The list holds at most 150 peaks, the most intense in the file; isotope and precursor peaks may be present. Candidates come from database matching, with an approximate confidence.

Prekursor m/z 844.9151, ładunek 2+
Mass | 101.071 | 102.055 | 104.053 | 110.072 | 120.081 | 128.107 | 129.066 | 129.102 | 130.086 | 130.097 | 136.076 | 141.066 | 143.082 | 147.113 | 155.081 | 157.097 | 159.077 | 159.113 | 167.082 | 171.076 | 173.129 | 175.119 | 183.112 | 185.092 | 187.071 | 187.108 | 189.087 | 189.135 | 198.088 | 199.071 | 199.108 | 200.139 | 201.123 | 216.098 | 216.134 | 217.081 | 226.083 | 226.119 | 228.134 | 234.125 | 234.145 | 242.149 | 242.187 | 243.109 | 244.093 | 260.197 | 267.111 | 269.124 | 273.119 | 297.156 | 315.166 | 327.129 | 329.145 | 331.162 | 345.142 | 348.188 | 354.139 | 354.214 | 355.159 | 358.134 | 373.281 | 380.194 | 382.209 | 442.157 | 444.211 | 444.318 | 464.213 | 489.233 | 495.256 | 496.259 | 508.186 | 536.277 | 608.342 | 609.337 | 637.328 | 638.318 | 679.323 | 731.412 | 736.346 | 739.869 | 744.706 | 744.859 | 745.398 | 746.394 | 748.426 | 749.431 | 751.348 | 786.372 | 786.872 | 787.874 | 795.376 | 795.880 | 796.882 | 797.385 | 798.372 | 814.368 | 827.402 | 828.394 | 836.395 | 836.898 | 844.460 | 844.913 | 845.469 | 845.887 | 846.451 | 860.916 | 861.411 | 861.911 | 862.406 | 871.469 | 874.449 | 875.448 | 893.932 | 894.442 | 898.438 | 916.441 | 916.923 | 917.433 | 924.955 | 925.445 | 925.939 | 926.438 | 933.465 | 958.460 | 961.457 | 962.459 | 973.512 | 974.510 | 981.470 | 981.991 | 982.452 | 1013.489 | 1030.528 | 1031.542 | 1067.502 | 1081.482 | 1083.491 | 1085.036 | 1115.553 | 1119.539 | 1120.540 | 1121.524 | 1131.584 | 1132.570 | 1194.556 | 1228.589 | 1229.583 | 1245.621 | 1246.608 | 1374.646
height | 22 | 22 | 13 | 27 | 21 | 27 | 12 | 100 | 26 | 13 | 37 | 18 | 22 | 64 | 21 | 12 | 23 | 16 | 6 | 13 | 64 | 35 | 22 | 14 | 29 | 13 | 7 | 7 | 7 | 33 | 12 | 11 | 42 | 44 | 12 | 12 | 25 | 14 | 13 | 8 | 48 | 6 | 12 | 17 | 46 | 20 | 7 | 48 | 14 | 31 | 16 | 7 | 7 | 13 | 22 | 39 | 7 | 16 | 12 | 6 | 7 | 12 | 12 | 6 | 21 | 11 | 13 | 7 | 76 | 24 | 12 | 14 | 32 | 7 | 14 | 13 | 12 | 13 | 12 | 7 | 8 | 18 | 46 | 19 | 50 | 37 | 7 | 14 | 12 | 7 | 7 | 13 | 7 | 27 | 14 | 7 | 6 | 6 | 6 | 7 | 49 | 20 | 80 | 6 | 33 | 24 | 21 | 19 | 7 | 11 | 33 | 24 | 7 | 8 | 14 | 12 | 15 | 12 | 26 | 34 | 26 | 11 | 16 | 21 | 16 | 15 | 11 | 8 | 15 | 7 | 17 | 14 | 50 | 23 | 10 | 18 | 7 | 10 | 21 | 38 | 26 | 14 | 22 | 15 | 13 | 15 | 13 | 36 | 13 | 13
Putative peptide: VTNENTGVEHIFNSK, firm
Mods: none
Chemical formula: C72H113N21O26
Monoisotopic mass: 1687.8166 Da
Error: -0.5 ppm
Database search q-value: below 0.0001
Protein: GEO12024p1 (Dmel\CG15019, Q9VZC8)
Residues: 88-102
Taxon: Drosophila melanogaster
Measured neutral mass: 1687.816 Da
Assignments: 129.10 y1-H2O, 495.26 y4, 147.11 y1, 173.13 a2, 1030.53 y9, 234.15 y2, 244.09 NE internal, 745.40 y6, 216.10 TN internal, 201.12 b2, 348.19 y3, 1245.62 y11, 874.45 y7, 608.34 y5, 297.16 b3-H2O, 797.39 b8-H2O, 110.07 immonium H, 130.09 y1-NH3, 226.08 NE-H2O internal, 496.26 y4 isotope, 875.45 y7 isotope, 159.08 TG internal, 183.11 b2-H2O, 345.14 TNE internal, 102.06 immonium E, 1131.58 y10, 444.21 b4, 120.08 immonium F, 844.91 precursor++, 746.39 y6 isotope, 744.86 y13++, 1081.48 b10, 141.07 TG-H2O internal, 315.17 b3, 1228.59 y11-NH3, 798.37 b8-NH3, 786.37 y14-H2O++, 273.12 NTG internal, 1229.58 y11-NH3 isotope, 331.16 y3-NH3, 795.88 y14++ isotope, 216.13 y2-H2O, 679.32 y12-NH3++, 380.19 EHI internal, 786.87 y14-H2O++ isotope, 736.35 y13-NH3++, 157.10 GV internal, 973.51 y8, 974.51 y8 isotope, 267.11 EH internal, 795.38 y14++, 836.90 precursor-NH3++ isotope, 198.09 TN-H2O internal, 327.13 TNE-H2O internal, 836.40 precursor-NH3++, 358.13 NEN internal

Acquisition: Species of origin: Drosophila melanogaster. The proteins were cleaved with trypsin. MS/MS on Q Exactive, fragmentation by HCD.